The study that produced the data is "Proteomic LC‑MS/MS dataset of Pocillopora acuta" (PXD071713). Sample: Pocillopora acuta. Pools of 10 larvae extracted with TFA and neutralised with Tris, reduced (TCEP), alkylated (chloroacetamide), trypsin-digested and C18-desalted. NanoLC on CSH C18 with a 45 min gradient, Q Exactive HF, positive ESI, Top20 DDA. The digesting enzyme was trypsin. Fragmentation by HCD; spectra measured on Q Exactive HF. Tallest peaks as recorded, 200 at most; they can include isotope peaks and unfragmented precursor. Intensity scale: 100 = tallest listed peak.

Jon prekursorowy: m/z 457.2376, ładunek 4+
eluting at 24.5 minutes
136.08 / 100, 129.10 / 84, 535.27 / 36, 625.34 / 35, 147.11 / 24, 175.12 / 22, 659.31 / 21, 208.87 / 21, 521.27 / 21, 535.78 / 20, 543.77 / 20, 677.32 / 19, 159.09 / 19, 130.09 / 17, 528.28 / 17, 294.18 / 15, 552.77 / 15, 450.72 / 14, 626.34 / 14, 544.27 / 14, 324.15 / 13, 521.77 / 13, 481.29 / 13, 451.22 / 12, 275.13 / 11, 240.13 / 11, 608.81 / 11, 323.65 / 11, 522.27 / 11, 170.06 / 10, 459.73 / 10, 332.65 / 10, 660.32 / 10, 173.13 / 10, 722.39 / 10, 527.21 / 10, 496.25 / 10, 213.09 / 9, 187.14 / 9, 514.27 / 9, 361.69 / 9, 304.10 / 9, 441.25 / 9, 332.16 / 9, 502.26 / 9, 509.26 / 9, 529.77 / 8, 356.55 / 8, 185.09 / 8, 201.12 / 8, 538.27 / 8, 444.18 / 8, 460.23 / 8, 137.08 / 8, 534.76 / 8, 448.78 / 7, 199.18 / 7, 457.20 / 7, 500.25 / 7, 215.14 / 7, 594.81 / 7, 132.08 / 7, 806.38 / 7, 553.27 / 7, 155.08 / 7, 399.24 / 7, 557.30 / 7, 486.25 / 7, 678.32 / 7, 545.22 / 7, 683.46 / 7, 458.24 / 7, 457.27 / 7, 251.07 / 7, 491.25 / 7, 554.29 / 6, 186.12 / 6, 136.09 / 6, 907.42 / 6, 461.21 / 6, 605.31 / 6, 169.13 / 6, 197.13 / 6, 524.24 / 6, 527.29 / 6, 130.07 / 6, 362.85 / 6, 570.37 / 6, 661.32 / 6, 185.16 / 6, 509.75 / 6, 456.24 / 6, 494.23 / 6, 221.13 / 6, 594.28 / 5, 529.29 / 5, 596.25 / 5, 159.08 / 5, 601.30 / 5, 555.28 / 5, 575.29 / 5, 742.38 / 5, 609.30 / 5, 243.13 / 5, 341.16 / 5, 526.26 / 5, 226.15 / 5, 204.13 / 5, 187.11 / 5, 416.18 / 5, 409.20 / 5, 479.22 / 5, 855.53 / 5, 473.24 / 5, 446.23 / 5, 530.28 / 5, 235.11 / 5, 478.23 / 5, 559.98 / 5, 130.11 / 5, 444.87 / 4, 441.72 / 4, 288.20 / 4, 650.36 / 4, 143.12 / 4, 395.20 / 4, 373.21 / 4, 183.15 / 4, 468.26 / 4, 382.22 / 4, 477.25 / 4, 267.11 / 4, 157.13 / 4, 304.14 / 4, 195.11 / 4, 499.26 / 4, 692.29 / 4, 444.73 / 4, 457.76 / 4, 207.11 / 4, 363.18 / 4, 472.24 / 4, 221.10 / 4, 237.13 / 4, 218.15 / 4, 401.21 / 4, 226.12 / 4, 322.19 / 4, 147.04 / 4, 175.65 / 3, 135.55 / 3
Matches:
* EKHVEHGTVSPPSFFK (confident)
Modifications: none
Calculated mass: 1824.9159 Da
Neutral mass: 1824.921 Da
Residues whose order the peaks leave open: E1-H3, V4-G7
Fragment matches:
y1-H2O+: 129.10
y1-NH3+: 130.09
y1-H2O+ M+1: 130.11
y1+: 147.11
y3++: 221.13
b2-H2O+: 240.13
y2+: 294.18
PSF internal: 332.16
y6++: 361.69
b3+: 395.20
b7++: 409.20
y3+: 441.25
y8-NH3++: 446.23
b8-H2O++: 450.72
b8-H2O++ M+1: 451.22
b8++: 459.73
b8++ M+1: 460.23
b4-NH3+: 477.25
b9-H2O++: 500.25
b9++: 509.26
y4+: 528.28
b10-H2O++: 543.77
b10-NH3++: 544.27
b10++: 552.77
b11++: 601.30
b5-H2O+: 605.31
y5+: 625.34
y5+ M+1: 626.34
y6+: 722.39